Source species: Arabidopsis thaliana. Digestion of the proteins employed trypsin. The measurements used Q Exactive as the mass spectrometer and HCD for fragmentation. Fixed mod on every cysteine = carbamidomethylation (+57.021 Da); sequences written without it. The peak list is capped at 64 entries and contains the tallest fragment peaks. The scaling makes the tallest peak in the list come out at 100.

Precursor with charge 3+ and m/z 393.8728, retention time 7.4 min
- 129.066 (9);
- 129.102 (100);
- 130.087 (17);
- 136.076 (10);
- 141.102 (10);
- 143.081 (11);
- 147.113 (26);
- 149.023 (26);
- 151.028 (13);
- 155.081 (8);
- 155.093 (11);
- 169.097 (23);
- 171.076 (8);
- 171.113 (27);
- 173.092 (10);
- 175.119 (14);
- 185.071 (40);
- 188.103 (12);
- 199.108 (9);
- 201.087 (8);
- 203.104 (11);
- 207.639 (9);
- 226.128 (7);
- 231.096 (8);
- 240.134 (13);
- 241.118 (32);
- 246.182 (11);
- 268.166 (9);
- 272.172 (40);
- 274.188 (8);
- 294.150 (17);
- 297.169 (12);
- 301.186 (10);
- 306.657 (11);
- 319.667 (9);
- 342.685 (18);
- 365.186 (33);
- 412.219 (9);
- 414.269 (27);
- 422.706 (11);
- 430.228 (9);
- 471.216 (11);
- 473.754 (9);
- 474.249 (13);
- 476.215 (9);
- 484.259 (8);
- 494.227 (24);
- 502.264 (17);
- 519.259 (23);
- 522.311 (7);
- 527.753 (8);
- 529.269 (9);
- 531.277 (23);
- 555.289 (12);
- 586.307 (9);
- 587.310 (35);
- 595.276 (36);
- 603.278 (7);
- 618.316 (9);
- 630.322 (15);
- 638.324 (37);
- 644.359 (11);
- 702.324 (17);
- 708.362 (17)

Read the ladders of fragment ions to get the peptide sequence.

Precursor record: m/z 393.8728 | charge 3+ | neutral mass 1178.597 Da.

y ions, from the C-terminus, starting at water plus a proton (19.018):
y1 147.113: +128.095 = K
y2 294.150: +147.037 = M(+15.99)
y3 365.186: +71.036 = A
y4 494.227: +129.041 = E
y5 595.276: +101.049 = T
y6 708.362: +113.086 = L/I
Step from the last y ion to MH+: 471.24 = a gap of unknown composition

Result: [471.24 Da]LTEAM(ox)K, incomplete where a mass is shown. L is written for L/I.

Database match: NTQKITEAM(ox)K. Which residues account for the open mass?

471.24 Da is NTQK, whose residues add up to 471.244.
Calculated mass 1178.597 Da; observed 1178.597 Da.

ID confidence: confident
Ions assigned: 147.113 (y1), 294.150 (y2), 365.186 (y3), 494.227 (y4), 595.276 (y5), 708.362 (y6), 129.102 (y1-H2O), 130.087 (y1-NH3), 301.186 (y3-CH4SO), 430.228 (y4-CH4SO), 476.215 (y4-H2O), 531.277 (y5-CH4SO), 644.359 (y6-CH4SO), 473.754 (y8-H2O++), 474.249 (y8-NH3++), 188.103 (a2)